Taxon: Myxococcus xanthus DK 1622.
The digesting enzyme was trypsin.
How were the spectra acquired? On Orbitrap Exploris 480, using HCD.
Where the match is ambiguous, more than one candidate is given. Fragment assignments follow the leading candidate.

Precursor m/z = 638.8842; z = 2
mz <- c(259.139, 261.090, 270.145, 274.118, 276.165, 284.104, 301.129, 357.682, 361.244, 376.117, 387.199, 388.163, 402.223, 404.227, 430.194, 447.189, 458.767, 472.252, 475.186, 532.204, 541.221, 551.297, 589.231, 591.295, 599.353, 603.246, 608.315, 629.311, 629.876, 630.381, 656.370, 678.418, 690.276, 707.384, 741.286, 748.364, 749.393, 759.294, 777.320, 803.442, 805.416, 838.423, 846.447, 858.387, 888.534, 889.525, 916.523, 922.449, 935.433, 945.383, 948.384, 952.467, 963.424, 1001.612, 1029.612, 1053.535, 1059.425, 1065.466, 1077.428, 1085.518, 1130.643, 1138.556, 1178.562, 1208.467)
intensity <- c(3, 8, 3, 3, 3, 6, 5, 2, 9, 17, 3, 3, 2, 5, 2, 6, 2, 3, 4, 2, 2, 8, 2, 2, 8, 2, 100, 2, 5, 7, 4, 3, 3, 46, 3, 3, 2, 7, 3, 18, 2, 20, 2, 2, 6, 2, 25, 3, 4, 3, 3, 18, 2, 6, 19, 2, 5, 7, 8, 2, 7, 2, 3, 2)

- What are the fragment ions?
  y3 (361.244), y6 (678.418), b5 (599.353), b6 (656.370), b7 (803.442), b7^2+ (402.223), b8 (916.523), b8^2+ (458.767), b9 (1029.612), b10 (1130.643), a8 (888.534), a9 (1001.612), prec-18^2+ (629.876), prec-17^2+ (630.381)

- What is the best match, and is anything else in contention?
  RLTLDGFILTK
Reliability: 99%
Looks chimeric with: MEDVGGTSWNMVGFQTR (3+), giving b2 (261.090), y2 (276.165), b3 (376.117), y3 (404.227), b4 (475.186), b5 (532.204), y4 (551.297), b6 (589.231), y5 (608.315), b7 (690.276), y6 (707.384), y7 (838.423), y8 (952.467), b10 (1077.428), b11 (1208.467)